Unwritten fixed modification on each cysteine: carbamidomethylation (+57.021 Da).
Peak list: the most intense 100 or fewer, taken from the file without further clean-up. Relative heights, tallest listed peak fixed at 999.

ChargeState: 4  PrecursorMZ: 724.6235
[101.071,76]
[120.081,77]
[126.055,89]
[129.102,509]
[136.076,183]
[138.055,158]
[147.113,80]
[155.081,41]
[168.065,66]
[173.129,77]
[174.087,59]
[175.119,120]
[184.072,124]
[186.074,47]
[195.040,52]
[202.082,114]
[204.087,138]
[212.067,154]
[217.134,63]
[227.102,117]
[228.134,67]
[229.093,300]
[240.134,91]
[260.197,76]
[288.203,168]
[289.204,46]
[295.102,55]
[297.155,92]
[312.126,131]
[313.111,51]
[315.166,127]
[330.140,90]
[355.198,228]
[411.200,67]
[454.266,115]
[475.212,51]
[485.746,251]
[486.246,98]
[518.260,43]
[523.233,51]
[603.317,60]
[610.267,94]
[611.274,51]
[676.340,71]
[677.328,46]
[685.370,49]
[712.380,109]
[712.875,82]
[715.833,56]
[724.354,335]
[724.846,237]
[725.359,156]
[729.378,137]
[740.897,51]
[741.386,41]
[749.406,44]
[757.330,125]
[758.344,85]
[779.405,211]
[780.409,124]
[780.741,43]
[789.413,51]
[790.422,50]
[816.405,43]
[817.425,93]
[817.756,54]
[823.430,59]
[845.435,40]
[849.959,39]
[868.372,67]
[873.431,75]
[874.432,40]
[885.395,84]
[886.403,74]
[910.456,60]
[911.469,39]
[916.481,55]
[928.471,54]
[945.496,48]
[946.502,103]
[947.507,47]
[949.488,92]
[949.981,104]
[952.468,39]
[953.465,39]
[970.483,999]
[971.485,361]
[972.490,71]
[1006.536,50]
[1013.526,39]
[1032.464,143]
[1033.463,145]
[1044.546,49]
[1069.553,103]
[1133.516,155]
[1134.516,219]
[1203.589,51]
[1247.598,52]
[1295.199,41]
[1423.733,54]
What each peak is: y1+ +K 147.113, y2+ +L 260.197, y6+ 729.378, y7+ +S 816.405, y8+ +G 873.431, y9+ +P 970.483, y9++ 485.746, y10+ +V 1069.553, y13+ +PEK 1423.733, y13++ 712.380, y17++ 949.488, y18++ +K 1013.526, b2+ +NN 229.093, b3+ +T 330.140, b7+ 741.386, y1-H2O+ 129.102, y9-H2O+ 952.468, y9-NH3+ 953.465, b2-NH3+ 212.067, b3-NH3+ 313.111, b4-H2O+ 411.200, int NTV-H2O 297.155, int NTV 315.166, int EKP 355.198, int PEKV 454.266, int YPEK 518.260, imm Q 101.071, imm Y 136.076, y9++ isotope 486.246, y8+ isotope 874.432, y17++ isotope 949.981, y9+ isotope 971.485, y9+ 2nd isotope 972.490
Call: NNTVQALEKPDVYPEKVPGSPENELK [99%]
Error: -0.4 ppm; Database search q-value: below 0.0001; Observed mass: 2894.465 Da

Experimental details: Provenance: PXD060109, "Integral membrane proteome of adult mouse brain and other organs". The sample comes from Mus musculus. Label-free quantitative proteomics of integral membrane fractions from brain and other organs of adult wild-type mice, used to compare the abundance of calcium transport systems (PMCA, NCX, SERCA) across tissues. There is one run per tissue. Sample conditions: genotype: wild type; material: kidney; extract: integral membrane fraction (carbonate-extracted); time: adult. The enzyme used for digestion was trypsin.